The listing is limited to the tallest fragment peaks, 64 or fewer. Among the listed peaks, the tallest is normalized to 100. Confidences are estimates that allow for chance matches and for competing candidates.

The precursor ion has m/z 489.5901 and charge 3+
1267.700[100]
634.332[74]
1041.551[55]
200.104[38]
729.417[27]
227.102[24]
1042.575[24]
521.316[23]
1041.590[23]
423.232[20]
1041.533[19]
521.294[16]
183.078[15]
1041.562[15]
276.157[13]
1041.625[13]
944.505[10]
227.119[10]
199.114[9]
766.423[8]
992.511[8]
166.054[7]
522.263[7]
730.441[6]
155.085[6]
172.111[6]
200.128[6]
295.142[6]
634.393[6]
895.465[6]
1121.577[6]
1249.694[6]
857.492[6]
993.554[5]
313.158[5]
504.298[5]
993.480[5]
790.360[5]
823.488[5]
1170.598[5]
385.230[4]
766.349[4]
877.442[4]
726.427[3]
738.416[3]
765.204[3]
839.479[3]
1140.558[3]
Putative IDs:
1. AQPEPSQPKVEEK | high
Elemental formula: C63H103N17O23 | Monoisotopic mass: 1465.7413 Da | Explained intensity: 37% | Backbone bonds with an ion: 7 of 12 | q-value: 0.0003 | Measured neutral mass: 1465.748 Da | Order not shown by the fragments: A1-Q2, P8-E11, E12-K13
Peak labels: a2 at 172.111 | b2-17 at 183.078 | b2 at 200.104 | int. PE at 227.102 | y2 at 276.157 | y9(2+) at 521.294 | y11(2+) at 634.332 | y6 at 729.417 | y7-18 at 839.479 | y7 at 857.492 | y8 at 944.505 | y9 at 1041.562 | y10 at 1170.598

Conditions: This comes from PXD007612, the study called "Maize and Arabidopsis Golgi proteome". The study's record names Arabidopsis thaliana and Zea mays. Proteins were digested with trypsin. Instrument: TripleTOF 5600.